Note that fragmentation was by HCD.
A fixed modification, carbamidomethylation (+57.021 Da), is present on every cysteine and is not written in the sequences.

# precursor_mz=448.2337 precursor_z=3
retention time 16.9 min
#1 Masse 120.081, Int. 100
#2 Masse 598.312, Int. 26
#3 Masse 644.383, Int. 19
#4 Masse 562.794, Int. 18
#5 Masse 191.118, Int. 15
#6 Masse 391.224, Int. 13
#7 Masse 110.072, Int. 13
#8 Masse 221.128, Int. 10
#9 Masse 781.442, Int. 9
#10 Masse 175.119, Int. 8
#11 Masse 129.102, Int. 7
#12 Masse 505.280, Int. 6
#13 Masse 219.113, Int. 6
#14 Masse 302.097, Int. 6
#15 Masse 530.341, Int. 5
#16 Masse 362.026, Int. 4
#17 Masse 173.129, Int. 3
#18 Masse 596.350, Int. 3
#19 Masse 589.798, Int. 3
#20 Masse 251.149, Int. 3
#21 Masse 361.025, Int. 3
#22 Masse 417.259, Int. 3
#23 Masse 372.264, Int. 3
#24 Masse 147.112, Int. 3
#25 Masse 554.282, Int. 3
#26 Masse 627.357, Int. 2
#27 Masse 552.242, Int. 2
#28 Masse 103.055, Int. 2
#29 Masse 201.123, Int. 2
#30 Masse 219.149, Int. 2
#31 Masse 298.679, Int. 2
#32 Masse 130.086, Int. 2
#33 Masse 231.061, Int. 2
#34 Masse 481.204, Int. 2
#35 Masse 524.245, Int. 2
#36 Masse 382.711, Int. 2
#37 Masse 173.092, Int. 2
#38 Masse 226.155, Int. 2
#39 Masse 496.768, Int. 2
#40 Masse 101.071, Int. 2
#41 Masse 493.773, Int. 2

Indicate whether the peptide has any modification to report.
The answer is no.

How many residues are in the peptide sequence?
11 amino acid residues.

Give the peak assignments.
mz,ion
175.119,y1
417.259,y3
530.341,y4
644.383,y5
781.442,y6
391.224,y6^2
505.280,y8^2
562.794,y9^2
598.312,y10^2
219.113,b2
627.357,y5-NH3
382.711,y6-NH3^2
496.768,y8-NH3^2
554.282,y9-NH3^2
589.798,y10-NH3^2
191.118,a2
231.061,int DD
251.149,int LH
302.097,int ADD
481.204,int DDLH
110.072,immonium H
120.081,immonium F

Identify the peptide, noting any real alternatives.
FADDLHNLNKR
Probability correct: 0.99
Runners-up: none